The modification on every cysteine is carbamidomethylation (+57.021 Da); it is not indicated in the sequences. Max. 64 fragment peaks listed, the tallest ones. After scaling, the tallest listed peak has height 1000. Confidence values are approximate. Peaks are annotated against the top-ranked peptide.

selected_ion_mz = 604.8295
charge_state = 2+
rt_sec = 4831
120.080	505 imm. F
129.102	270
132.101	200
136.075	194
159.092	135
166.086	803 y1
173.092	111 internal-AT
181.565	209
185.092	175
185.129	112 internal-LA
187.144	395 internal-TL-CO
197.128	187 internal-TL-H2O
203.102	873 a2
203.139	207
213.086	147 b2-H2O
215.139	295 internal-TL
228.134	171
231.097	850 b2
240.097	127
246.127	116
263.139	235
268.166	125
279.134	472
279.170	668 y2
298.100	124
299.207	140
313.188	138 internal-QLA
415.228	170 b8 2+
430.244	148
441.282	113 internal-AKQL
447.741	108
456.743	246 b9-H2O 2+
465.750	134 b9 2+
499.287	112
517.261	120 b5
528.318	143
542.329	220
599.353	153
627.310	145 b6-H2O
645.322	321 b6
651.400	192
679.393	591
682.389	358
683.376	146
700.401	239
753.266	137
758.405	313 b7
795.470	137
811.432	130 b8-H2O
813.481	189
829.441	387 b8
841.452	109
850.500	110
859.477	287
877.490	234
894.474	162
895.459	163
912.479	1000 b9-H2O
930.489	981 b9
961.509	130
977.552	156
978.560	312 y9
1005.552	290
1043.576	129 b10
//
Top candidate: TESAKQLATLF
Assignment confidence: 99%
Modified residues: none
Elemental formula: C54H89N13O18
Monoisotopic mass: 1207.6449 Da
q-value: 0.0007
Protein: Amine oxidase [flavin-containing] B (MAOB, P27338)
Location: 158-168
Taxon: Homo sapiens

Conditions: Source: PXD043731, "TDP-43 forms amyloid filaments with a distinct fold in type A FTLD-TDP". Taxonomy: Homo sapiens. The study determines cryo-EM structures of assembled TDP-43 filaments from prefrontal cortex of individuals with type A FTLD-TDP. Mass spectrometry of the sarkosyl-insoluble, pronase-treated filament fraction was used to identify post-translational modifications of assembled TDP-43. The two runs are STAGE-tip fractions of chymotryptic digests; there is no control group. The digest was prepared with chymotrypsin. Instrument: Orbitrap Eclipse (fragmentation by HCD).